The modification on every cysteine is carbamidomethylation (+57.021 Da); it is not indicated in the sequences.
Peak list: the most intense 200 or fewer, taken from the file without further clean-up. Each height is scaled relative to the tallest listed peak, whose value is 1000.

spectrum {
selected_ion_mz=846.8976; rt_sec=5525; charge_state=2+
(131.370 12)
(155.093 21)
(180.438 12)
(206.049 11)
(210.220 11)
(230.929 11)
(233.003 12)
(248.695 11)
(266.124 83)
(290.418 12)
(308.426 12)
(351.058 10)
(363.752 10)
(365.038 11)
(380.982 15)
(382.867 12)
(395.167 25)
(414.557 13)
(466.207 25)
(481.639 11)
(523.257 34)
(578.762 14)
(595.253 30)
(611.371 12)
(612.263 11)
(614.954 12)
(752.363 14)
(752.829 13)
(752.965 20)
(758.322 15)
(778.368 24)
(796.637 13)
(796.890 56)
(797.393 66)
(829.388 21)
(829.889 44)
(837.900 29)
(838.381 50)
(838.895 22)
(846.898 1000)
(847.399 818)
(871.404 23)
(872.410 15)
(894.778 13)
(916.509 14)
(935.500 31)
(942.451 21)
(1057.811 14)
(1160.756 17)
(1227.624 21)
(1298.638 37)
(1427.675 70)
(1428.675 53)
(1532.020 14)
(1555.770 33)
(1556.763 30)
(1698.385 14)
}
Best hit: HQEAEYLAK[+100.0160]NFDK (fair) or HQEAEYLAKNFDK[+100.0160] (speculative)
The peaks do not settle the modification site.
Protein match: Rotenone-insensitive NADH-ubiquinone oxidoreductase, mitochondrial (NDI1, P32340)
Residues: 397-409
Observed mass: 1691.781 Da
Assigned peaks (first sequence): 266.124 = b2 | 395.167 = b3 | 466.207 = b4 | 523.257 = y4 | 595.253 = b5 | 758.322 = b6 | 778.368 = y12²⁺ | 837.900 = prec-H2O²⁺ | 838.381 = prec-NH3²⁺ | 871.404 = b7 | 872.410 = b7 iso1 | 935.500 = y7 | 942.451 = b8 | 1227.624 = y9 | 1298.638 = y10 | 1427.675 = y11 | 1428.675 = y11 iso1 | 1555.770 = y12 | 1556.763 = y12 iso1

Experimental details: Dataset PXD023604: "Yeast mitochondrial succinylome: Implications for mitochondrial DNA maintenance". Species: Saccharomyces cerevisiae. Mitoplast proteins acetone-precipitated, reduced, alkylated, trypsin-digested, oxidised with H2O2, C18 SPE; 5% kept for protein background, 95% enriched with anti-succinyllysine antibody resin; LC-MS/MS on LTQ Orbitrap Elite. Sample conditions: material: mitochondria (mitoplasts); genotype: wild type; extract: anti-succinyllysine enrichment. For digestion, trypsin was used. Mass spectrometer: LTQ Orbitrap Elite. Fragmentation method: HCD.